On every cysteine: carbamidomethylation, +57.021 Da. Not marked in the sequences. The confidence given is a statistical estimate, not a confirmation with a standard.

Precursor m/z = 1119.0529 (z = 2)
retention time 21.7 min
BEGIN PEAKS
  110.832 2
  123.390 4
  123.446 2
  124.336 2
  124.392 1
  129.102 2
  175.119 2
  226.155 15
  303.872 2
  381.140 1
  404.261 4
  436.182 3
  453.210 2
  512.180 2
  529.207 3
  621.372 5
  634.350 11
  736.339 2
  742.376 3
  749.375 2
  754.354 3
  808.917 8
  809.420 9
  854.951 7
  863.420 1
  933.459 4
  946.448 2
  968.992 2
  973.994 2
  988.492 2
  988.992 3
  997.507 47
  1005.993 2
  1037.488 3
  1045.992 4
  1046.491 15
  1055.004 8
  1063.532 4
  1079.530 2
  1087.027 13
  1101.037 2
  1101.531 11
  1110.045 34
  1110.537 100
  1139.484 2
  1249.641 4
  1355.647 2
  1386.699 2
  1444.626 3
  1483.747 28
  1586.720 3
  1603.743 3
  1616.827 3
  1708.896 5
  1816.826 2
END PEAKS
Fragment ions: y(3) (404.261); y(5) (634.350); y(6) (749.375); y(7) (863.420); y(9) (1063.532); y(11) (1249.641); y(12) (1386.699); y(13) (1483.747); y(13)^2 (742.376); y(15) (1708.896); y(15)^2 (854.951); y(17)^2 (968.992); y(18)^2 (997.507); b(5) (529.207); b(7) (754.354); b(15) (1603.743); b(19)^2 (1045.992); y(1)-H2O (129.102); y(18)-NH3^2 (988.992); b(4)-NH3 (381.140); b(5)-NH3 (512.180); b(7)-H2O (736.339); b(15)-NH3 (1586.720); b(17)-NH3 (1816.826); b(19)-NH3^2 (1037.488); p-H2O^2 (1110.045); p-NH3^2 (1110.537); internal PK (226.155)
Leading candidate: QDGPMPKPHSVSLNDTETRK [99%]
Formula: C93H153N29O33S
Cleavages seen: 12 of 19
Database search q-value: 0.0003
Residues whose order the peaks leave open: Q1-D2, P4-M5, P6-K7, S10-V11, S12-L13, T16-E17, T18-R19

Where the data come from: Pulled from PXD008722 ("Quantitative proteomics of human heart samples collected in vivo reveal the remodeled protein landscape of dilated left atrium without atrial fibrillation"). The sample was taken from Homo sapiens. Sample conditions: material: right atrium biopsy; clinical group: mitral valve regurgitation; fraction: 4. Enzyme: trypsin. Instrument = Q Exactive; fragmentation = HCD.